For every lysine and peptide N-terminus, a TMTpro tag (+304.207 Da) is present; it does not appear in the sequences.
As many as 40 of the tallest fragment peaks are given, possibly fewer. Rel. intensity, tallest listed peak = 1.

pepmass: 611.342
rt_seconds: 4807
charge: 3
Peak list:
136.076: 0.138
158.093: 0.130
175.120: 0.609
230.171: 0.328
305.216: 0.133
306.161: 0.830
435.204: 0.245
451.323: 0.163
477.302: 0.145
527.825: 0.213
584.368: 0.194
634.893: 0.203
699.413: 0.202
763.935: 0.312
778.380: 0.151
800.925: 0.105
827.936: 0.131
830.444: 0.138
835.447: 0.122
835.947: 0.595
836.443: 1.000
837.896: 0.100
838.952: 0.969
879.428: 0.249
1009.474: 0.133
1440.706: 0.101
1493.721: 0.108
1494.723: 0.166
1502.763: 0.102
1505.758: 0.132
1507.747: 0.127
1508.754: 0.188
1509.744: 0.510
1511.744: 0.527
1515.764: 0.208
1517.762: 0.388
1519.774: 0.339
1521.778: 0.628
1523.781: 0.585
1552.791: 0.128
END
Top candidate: SKETLTEEMR
Certainty: 99%
Could also be: none found
Explained intensity: 31% | Bond coverage: 7 of 9 | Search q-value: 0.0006 | Taxon: Mus musculus | Neutral mass: 1831.004 Da | Residues whose order the peaks leave open: S1-E3
Assignments: y1-NH3 = 158.093, y1 = 175.120, whole tag = 305.216, y2 = 306.161, y3 = 435.204, b3 2+ = 477.302, b4 2+ = 527.825, b5 2+ = 584.368, b6 2+ = 634.893, b7 2+ = 699.413, b8 2+ = 763.935, y6 = 778.380, y7 = 879.428

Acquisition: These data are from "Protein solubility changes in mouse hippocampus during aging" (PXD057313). Sample organism: Mus musculus. Recorded for this sample: run type: fraction series; material: hippocampus; fraction: 40. The sample was digested using trypsin. MS2 spectra: HCD, acquired on Orbitrap Exploris 480.